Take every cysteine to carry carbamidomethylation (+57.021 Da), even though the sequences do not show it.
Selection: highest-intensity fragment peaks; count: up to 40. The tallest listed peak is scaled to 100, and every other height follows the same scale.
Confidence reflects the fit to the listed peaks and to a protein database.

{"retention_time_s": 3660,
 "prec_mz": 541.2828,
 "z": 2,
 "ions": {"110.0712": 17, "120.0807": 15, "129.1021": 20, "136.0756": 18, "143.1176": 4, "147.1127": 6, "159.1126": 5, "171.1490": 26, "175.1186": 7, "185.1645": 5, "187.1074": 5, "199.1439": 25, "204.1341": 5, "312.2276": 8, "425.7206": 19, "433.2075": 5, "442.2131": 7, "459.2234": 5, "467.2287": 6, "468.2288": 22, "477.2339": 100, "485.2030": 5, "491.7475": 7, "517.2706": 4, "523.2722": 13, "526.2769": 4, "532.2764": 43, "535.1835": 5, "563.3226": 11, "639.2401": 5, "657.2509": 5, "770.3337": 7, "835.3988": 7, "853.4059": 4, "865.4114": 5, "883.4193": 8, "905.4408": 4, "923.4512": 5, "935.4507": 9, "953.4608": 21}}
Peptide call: VVLIGDSGVGK and a calcium ion in place of two protons (+37.947 Da), position not fixed by the fragments
ID confidence: 0.90
Observed mass: 1080.551 Da
Fragment annotation: 147.1127 [y1]; 204.1341 [y2]; 657.2509 [y7]; 770.3337 [y8]; 883.4193 [y9]; 442.2131 [y9++]; 491.7475 [y10++]; 199.1439 [b2]; 312.2276 [b3]; 935.4507 [b10]; 129.1021 [y1-H2O]; 187.1074 [y2-NH3]; 639.2401 [y7-H2O]; 865.4114 [y9-H2O]; 433.2075 [y9-H2O++]; 171.1490 [a2]; 532.2764 [precursor-H2O++]

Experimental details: Organism of origin: Bos taurus. Conditions of this sample: material: rod outer segment membranes. Enzyme used for proteolysis: trypsin. The instrument in this experiment was Orbitrap Exploris 480; ions were fragmented by HCD.